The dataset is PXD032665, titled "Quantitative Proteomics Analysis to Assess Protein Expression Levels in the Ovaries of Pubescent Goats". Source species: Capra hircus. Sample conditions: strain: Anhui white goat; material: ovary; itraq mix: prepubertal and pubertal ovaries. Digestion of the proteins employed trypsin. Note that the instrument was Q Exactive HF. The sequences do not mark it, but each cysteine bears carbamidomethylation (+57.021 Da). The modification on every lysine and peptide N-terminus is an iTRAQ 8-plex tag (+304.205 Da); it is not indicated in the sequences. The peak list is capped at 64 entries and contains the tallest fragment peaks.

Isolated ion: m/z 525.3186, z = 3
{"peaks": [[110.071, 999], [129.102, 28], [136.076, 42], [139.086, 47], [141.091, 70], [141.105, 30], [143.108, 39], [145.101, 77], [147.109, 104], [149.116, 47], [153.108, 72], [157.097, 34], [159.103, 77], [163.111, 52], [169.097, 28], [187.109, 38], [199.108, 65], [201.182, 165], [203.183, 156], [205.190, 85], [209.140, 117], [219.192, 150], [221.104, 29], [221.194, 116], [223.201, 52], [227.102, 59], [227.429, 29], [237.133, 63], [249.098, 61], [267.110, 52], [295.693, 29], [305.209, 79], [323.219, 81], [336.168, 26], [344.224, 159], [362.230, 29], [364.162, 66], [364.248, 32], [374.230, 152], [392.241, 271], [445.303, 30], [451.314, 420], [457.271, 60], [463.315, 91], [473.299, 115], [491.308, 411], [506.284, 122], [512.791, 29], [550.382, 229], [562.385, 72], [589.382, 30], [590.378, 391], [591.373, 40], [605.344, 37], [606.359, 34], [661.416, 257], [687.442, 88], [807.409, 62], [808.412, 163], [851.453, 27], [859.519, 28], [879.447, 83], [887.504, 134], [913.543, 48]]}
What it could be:
#1 SVVAPEHVK (near certain)
Modified residues: only the fixed ones
Formula: C57[13C]14H120N18[15N]2O19
Precursor mass error: -6.9 ppm
Intensity explained: 62%
Precursor neutral mass: 1572.934 Da
Stretches of unproven order: P5-E6
Identified fragments: {"y1": 451.314, "y2": 550.382, "y3": 687.442, "y3++": 344.224, "y5": 913.543, "y5++": 457.271, "b1": 392.241, "b2": 491.308, "b3": 590.378, "b4": 661.416, "b6": 887.504, "b7++": 512.791, "b2-H2O": 473.299, "a1": 364.248, "a2": 463.315, "a3": 562.385, "a6": 859.519, "internal-AP": 169.097, "internal-PE-CO": 199.108, "internal-HV-CO": 209.140, "internal-PE": 227.102, "internal-HV": 237.133, "internal-PEH": 364.162, "imm H": 110.071, "tag ion": 305.209}